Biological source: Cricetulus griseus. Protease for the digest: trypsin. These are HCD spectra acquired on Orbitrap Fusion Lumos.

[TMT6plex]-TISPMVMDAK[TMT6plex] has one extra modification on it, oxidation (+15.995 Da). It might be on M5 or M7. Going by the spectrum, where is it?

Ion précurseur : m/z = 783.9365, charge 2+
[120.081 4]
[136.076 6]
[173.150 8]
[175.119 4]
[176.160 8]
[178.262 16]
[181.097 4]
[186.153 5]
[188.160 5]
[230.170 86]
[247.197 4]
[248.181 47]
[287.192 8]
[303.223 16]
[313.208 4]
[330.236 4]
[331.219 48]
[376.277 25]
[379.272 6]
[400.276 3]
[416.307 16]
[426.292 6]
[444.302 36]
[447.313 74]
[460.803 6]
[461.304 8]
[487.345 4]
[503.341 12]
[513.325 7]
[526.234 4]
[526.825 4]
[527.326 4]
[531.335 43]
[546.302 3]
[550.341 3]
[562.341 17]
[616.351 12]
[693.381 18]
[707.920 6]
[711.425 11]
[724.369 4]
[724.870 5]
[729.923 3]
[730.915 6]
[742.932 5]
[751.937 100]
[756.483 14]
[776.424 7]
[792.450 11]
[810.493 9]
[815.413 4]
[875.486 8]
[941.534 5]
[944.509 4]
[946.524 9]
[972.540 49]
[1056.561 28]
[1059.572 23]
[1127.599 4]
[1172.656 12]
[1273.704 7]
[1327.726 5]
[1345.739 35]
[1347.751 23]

The assignment to M5 agrees with y4 at 693.381 and y5 at 792.450, while the assignment to M7 does not. Site = M5; peptide = [TMT6plex]-TISPM[Oxidation]VMDAK[TMT6plex].

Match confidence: very strong, 99%
What each peak is:
751.937	prec-64^2
230.170	tag ion
447.313	y2
972.540	y7-64
331.219	b1
531.335	b3
444.302	b2
1056.561	b8-64
376.277	y1
1059.572	y8-64
693.381	y4
562.341	y3
303.223	a1
416.307	a2
503.341	a3
1172.656	y9-64
711.425	b5-64
792.450	y5
810.493	b6-64
875.486	y6-64
513.325	b3-18
426.292	b2-18
941.534	b7-64
1127.599	b9-64